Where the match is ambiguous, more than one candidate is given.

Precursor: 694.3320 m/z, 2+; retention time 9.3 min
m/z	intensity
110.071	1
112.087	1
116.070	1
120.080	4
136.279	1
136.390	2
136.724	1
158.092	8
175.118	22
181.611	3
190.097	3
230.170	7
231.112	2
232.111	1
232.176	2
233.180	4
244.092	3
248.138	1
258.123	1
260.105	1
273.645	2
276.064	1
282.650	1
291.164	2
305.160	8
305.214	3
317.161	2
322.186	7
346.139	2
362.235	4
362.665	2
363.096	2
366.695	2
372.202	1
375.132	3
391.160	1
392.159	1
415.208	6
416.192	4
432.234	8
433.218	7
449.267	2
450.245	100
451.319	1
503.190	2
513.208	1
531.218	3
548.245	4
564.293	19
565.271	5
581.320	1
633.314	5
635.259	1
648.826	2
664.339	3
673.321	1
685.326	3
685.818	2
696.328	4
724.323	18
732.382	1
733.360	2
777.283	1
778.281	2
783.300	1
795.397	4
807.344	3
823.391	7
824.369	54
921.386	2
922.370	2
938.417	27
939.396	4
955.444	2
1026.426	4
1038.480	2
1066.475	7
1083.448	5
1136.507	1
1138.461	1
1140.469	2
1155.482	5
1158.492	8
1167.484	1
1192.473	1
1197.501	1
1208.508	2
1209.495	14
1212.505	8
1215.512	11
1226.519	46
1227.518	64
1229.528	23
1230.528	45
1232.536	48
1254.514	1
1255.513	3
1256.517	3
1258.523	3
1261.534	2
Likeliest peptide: [TMTpro]-GSDC[Carbamidomethyl]VDQFR (prob. 99%)
Formula: C51[13C]7H91N15[15N]2O20S
Monoisotopic mass: 1386.6523 Da
Intensity explained: 49%
Source protein: Mitochondrial intermembrane space import and assembly protein 40 (CHCHD4, Q8N4Q1)
Organism: Homo sapiens
Precursor neutral mass: 1386.649 Da
Order not shown by the fragments: none
Fragment matches: 450.245: y3 | 824.369: y6 | 938.417: b6 | 175.118: y1 | 564.293: b3 | 724.323: b4 | 305.160: y2-17 | 158.092: y1-17 | 432.234: y3-18 | 322.186: y2 | 823.391: b5 | 1066.475: b7 | 433.218: y3-17 | 565.271: y4 | 548.245: y4-17 | 362.235: b1 | 795.397: a5 | 1026.426: y8 | 696.328: a4 | 939.396: y7 | 120.080: imm F | 305.214: tag ion | 664.339: y5 | 807.344: y6-17 | 375.132: int DC[Carbamidomethyl]V | 685.326: p-18^2 | 244.092: int DQ | 449.267: b2 | 922.370: y7-17 | 1038.480: a7 | 685.818: p-17^2 | 363.096: int SDC[Carbamidomethyl] | 921.386: y7-18 | 503.190: int C[Carbamidomethyl]VDQ | 276.064: int DC[Carbamidomethyl] | 232.111: int C[Carbamidomethyl]V-28 | 391.160: int DQF | 260.105: int C[Carbamidomethyl]V | 112.087: imm R-17

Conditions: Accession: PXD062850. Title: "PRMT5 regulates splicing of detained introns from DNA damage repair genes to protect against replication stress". Species sampled: Homo sapiens. Sample conditions: material: Merkel cell carcinoma cells. The proteins underwent trypsin digestion. Mass spectrometer Orbitrap Eclipse, fragmentation HCD.